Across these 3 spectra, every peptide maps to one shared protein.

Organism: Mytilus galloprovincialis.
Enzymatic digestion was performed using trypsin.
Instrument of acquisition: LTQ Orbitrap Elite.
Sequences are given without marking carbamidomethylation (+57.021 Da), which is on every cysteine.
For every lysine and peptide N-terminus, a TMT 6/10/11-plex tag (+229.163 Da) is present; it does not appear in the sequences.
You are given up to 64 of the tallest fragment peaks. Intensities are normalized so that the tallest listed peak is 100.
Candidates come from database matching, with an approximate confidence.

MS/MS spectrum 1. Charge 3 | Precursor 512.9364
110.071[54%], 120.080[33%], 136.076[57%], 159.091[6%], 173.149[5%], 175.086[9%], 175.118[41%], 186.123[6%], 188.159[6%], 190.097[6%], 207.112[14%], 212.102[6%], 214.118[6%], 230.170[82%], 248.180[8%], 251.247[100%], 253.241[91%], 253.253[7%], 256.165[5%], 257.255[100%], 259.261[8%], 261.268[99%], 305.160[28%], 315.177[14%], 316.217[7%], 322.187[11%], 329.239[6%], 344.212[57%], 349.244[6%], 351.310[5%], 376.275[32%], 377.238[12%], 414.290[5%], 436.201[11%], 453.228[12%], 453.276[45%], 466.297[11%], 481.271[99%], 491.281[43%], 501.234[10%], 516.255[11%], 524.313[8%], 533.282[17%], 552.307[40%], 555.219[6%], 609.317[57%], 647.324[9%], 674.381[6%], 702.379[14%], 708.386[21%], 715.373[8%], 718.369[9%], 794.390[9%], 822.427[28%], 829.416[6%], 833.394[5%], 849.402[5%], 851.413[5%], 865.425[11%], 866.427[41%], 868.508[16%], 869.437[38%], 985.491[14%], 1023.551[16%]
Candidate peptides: {"NHAYNVGVMFR": "high, 99%"}
Explained peaks: {"110.07": "Imm-H", "120.08": "Imm-F", "136.08": "Imm-Y", "175.12": "y1", "186.12": "NV-28 internal", "214.12": "NV internal", "230.17": "intact tag", "256.17": "VGV internal", "305.16": "y5^2", "316.22": "a1", "322.19": "y2", "344.21": "b1", "436.20": "y3-17", "453.23": "y3", "453.28": "a2", "481.27": "b2", "524.31": "a3", "552.31": "b3", "609.32": "y5", "708.39": "y6", "715.37": "b4", "822.43": "y7", "829.42": "b5"}

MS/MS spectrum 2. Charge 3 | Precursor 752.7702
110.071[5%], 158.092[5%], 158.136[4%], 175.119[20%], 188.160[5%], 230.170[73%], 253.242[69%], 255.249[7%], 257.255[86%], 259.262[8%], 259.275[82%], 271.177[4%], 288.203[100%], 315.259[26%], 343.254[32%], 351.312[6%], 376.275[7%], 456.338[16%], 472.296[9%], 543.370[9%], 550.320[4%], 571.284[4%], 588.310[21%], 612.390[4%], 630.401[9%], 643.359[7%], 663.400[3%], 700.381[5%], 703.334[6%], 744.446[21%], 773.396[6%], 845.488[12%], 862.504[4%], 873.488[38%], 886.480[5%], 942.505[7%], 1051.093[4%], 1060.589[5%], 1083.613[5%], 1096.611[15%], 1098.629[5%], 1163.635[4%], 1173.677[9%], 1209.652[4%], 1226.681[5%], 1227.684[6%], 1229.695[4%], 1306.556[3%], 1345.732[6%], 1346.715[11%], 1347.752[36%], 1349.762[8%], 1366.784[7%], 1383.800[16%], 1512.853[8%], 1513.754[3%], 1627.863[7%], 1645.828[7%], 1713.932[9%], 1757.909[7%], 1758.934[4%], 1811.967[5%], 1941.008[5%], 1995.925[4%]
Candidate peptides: {"ILSSNEPLLKDNADLR": "high, 99%"}
Explained peaks: {"158.09": "y1-17", "175.12": "y1", "230.17": "intact tag", "271.18": "y2-17", "288.20": "y2", "315.26": "a1", "343.25": "b1", "456.34": "b2", "543.37": "b3", "571.28": "y5-17", "588.31": "y5", "612.39": "b4-18", "630.40": "b4", "703.33": "y6", "744.45": "b5", "845.49": "a6", "873.49": "b6", "1060.59": "y7", "1173.68": "y8", "1366.78": "y10-17", "1512.85": "y11", "1713.93": "y13"}

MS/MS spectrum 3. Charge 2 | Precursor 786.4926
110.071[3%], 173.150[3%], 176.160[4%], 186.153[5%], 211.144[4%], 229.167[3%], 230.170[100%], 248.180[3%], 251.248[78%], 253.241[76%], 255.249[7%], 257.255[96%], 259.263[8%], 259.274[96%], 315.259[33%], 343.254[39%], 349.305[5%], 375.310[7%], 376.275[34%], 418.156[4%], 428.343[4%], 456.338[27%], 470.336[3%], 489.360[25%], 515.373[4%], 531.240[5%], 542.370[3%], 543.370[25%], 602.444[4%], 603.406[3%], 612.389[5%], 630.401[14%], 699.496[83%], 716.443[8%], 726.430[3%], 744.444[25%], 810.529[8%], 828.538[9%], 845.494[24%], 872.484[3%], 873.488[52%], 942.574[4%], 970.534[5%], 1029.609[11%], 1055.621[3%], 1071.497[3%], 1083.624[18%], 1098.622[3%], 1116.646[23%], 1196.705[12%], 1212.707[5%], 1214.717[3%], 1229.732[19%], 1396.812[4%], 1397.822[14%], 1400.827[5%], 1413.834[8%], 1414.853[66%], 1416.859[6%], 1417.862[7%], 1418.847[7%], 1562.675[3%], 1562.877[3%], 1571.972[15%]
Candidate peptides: {"ILSSNEPLLK": "high, 99%"}
Explained peaks: {"211.14": "PL internal", "230.17": "intact tag", "315.26": "a1", "343.25": "b1", "376.28": "y1", "418.16": "SSNE internal", "428.34": "a2", "456.34": "b2", "489.36": "y2", "515.37": "a3", "543.37": "b3", "602.44": "y3", "612.39": "b4-18", "630.40": "b4", "699.50": "y4", "726.43": "b5-18", "744.44": "b5", "810.53": "y5-18", "828.54": "y5", "845.49": "a6", "873.49": "b6", "942.57": "y6", "970.53": "b7", "1029.61": "y7", "1083.62": "b8", "1116.65": "y8", "1196.71": "b9", "1212.71": "y9-17", "1229.73": "y9", "1571.97": "precursor"}

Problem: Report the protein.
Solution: Fumarylacetoacetase (MGAL_10B012253, A0A8B6HBA9).

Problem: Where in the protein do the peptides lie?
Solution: ILSSNEPLLK (88-97), ILSSNEPLLKDNADLR (88-103), NHAYNVGVMFR (132-142).

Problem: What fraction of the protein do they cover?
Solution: 27 of 424 residues, which is 6%.